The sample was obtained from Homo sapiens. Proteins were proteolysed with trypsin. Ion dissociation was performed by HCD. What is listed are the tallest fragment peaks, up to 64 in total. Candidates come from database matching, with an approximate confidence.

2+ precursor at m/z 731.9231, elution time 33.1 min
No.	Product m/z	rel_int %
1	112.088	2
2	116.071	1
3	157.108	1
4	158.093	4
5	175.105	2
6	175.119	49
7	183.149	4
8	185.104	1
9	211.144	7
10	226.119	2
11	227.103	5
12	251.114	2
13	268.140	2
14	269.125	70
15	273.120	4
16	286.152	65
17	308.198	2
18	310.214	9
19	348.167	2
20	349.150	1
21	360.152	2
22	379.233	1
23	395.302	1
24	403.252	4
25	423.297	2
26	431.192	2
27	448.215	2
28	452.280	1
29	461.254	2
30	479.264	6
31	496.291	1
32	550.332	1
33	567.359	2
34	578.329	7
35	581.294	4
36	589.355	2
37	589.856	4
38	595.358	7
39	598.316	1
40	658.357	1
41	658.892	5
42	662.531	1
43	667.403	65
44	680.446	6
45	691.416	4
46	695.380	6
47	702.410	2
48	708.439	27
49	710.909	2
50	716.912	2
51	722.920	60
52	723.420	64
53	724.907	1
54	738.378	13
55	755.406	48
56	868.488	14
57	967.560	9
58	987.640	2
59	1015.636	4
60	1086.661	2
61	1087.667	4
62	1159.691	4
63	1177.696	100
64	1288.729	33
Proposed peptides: {"ERPLVIPPIASDR": "99%"}
PTMs: none
Calculated mass: 1461.8304 Da
Cleavages seen: 9 of 12
Species: Homo sapiens
Observed mass: 1461.832 Da
Ion assignments:
1177.696 → y11
269.125 → b2-NH3
667.403 → y12++
286.152 → b2
723.420 → p-H2O++ 13C
722.920 → p-H2O++
175.119 → y1
755.406 → y7
1288.729 → b12
708.439 → b6
868.488 → y8
738.378 → y7-NH3
310.214 → int. PLV
967.560 → y9
595.358 → b5
578.329 → b5-NH3
211.144 → int. PL
479.264 → b4-NH3
680.446 → a6
658.892 → y12-NH3++
183.149 → int. PL-CO
581.294 → int. PPIASD
158.093 → y1-NH3
1159.691 → y11-H2O
1015.636 → b9
403.252 → b7++
273.120 → y2-NH3
691.416 → b6-NH3
423.297 → int. PLVI
360.152 → y3-NH3
567.359 → a5
1086.661 → b10
987.640 → a9
268.140 → b2-H2O
589.355 → y11++
448.215 → y4
431.192 → y4-NH3
308.198 → int. IPP
112.088 → immonium R-NH3
379.233 → int. PPIA
496.291 → b4
658.357 → y6
157.108 → y1-H2O